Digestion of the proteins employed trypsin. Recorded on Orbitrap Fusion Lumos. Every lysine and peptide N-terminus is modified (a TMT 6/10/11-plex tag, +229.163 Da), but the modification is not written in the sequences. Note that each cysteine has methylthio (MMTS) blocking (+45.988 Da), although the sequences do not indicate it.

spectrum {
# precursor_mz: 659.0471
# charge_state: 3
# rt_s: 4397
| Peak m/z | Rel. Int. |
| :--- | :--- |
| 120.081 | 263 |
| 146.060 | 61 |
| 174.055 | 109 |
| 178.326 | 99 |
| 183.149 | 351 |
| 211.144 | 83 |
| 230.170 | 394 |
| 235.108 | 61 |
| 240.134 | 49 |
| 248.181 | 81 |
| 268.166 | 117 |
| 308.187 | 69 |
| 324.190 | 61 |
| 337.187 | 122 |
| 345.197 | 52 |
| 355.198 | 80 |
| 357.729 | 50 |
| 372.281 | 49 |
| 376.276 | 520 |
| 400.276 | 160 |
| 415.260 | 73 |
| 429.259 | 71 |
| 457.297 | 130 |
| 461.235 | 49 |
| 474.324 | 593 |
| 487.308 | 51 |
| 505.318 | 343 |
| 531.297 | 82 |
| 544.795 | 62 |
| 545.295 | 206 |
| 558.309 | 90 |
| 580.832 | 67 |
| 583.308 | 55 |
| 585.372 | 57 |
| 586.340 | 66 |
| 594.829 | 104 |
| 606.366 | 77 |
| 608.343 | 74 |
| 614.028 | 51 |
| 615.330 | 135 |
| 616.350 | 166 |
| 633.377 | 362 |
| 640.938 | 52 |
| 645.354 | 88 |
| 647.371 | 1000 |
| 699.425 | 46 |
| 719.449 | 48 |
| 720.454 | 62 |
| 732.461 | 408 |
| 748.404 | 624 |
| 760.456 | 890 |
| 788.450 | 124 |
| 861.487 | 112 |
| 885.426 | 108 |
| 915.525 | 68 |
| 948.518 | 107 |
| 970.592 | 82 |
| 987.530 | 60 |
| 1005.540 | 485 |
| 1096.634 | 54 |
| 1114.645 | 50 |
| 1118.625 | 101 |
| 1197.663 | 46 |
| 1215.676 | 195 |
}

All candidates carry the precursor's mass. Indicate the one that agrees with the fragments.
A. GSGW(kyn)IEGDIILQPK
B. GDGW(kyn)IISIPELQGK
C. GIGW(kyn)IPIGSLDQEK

C, GIGW(kyn)IPIGSLDQEK.

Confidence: probable
Explained peaks: 183.149 int IP-28, 211.144 int IP, 230.170 cleaved tag, 268.166 int PIG, 308.187 y3-18^2, 355.198 int PIGS, 372.281 a2, 376.276 y1, 400.276 b2, 457.297 b3, 487.308 y2-18, 505.318 y2, 583.308 int PIGSLD, 608.343 y9^2, 616.350 y3-17, 633.377 y3, 647.371 b4, 732.461 a5, 748.404 y4, 760.456 b5, 861.487 y5, 948.518 y6, 970.592 b7, 987.530 y7-18, 1005.540 y7, 1096.634 b9-18, 1114.645 b9, 1118.625 y8, 1197.663 y9-18, 1215.676 y9